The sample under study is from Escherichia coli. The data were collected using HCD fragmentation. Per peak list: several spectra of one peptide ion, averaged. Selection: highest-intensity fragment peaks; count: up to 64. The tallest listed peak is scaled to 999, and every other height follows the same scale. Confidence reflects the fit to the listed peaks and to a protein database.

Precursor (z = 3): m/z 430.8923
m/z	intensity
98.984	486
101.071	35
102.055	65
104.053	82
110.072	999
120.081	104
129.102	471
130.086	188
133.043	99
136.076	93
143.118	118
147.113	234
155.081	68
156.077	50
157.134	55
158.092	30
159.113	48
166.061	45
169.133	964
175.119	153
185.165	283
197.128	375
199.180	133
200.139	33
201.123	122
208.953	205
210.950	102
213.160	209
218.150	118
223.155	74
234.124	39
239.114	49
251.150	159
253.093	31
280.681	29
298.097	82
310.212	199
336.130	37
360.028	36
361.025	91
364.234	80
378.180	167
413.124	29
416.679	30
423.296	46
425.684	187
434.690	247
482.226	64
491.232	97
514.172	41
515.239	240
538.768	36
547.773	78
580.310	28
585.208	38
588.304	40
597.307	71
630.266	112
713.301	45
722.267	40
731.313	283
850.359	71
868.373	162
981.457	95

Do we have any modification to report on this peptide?
Affirmative: carbamidomethylation on C9.

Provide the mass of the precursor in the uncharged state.
1289.655 Da, where the mass equals 3 times (m/z − 1.00728).

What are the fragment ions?
147.113 [y1 +K] | 218.150 [y2 +A] | 378.180 [y3 +C(cam)] | 515.239 [y4 +H] | 630.266 [y5 +D] | 731.313 [y6 +T] | 868.373 [y7 +H] | 434.690 [y7++] | 981.457 [y8 +L] | 491.232 [y8++] | 547.773 [y9++ +I] | 597.307 [y10++ +V] | 197.128 [b2 +PV] | 310.212 [b3 +I] | 423.296 [b4 +L] | 280.681 [b5++ +H] | 129.102 [y1-H2O] | 130.086 [y1-NH3] | 200.139 [y2-H2O] | 201.123 [y2-NH3] | 713.301 [y6-H2O] | 850.359 [y7-H2O] | 425.684 [y7-H2O++] | 482.226 [y8-H2O++] | 538.768 [y9-H2O++] | 588.304 [y10-H2O++] | 169.133 [a2] | 185.165 [int. VI-CO] | 213.160 [int. VI] | 223.155 [int. LH-CO] | 239.114 [int. HT] | 251.150 [int. LH] | 253.093 [int. DH] | 298.097 [int. HC(cam)] | 364.234 [int. ILH] | 413.124 [int. DHC(cam)] | 514.172 [int. TDHC(cam)] | 110.072 [Imm-H] | 133.043 [Imm-C(cam)]

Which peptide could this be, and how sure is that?
PVILHTDHC(cam)AK
P(correct): 99%

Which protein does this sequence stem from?
Fructose-bisphosphate aldolase class 2 (fbaA, P0AB71), residues 104 to 114.

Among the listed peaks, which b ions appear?
b2, b3, b4 and b5.

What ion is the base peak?
The ion at m/z 110.072 is Imm-H, corresponding to the immonium ion of histidine.

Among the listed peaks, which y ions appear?
y1, y2, y3, y4, y5, y6, y7, y8, y9 and y10.